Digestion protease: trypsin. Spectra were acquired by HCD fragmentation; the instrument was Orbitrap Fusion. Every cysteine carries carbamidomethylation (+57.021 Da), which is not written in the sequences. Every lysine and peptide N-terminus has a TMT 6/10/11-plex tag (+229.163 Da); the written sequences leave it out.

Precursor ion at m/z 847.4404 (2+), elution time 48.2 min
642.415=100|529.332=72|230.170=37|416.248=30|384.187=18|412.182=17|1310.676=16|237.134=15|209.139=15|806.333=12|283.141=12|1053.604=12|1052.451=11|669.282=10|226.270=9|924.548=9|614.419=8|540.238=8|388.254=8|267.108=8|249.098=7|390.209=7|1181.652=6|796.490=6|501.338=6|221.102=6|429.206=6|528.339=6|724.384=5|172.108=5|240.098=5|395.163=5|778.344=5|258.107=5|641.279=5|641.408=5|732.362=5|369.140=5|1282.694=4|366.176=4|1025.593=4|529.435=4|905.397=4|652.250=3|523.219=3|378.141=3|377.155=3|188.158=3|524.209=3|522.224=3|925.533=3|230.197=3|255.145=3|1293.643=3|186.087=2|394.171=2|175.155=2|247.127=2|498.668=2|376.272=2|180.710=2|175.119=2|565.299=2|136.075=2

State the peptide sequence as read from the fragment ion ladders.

Precursor at m/z 847.4404 and 2+, hence neutral mass 1692.866 Da.

y ions, from the C-terminus, starting at water plus a proton (19.018):
y2 247.127: +228.109 = a gap that could be D + L/I, or E + V, or M + P
y3 384.187: +137.060 = H
y5 641.279: +257.092 = a gap that could be C(+57.02) + P, or E + Q
y? 1052.451: +411.172 = residues left unassigned
Delta mass, final y ion to intact peptide (MH+): 641.42 = residues left unassigned

Start at 1.007 (a proton) and follow the b series from the N-terminus:
b1 416.248: +415.241 = W with the terminal +229.16
b2 529.332: +113.084 = L/I
b3 642.415: +113.083 = L/I
b5 796.490: +154.075 = a gap that could be G + P
b6 924.548: +128.058 = Q
b7 1053.604: +129.056 = E
b8 1181.652: +128.048 = Q
b9 1310.676: +129.024 = E
Taking water and the last b ion from MH+ leaves 365.19 = residues left unassigned

Reading, N- to C-terminus: WLL[154.075 Da]QEQEH[228.109 Da] (unresolved stretches are given as masses). I and L are not distinguished.

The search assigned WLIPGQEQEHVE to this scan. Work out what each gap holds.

Gap 154.075 -> PG (154.074)
Gap 228.109 -> VE (228.111)
Calculated mass 1692.867 Da; observed 1692.866 Da.

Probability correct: 99%
Marked peaks: int GQ = 186.087, int HV-CO = 209.139, tag ion = 230.170, int HV = 237.134, int QE-H2O = 240.098, y2 = 247.127, int EH-H2O = 249.098, int QE = 258.107, int EH = 267.108, int PGQ = 283.141, y3-H2O = 366.176, y6-NH3++ = 377.155, y3 = 384.187, a1 = 388.254, int QEH = 395.163, int PGQE = 412.182, b1 = 416.248, a2 = 501.338, int EQEH = 524.209, b2 = 529.332, int PGQEQ = 540.238, a3 = 614.419, y5 = 641.279, b3 = 642.415, int PGQEQE = 669.282, b10++ = 724.384, b5 = 796.490, b6 = 924.548, a7 = 1025.593, y9 = 1052.451, b7 = 1053.604, b8 = 1181.652, a9 = 1282.694, b9-NH3 = 1293.643, b9 = 1310.676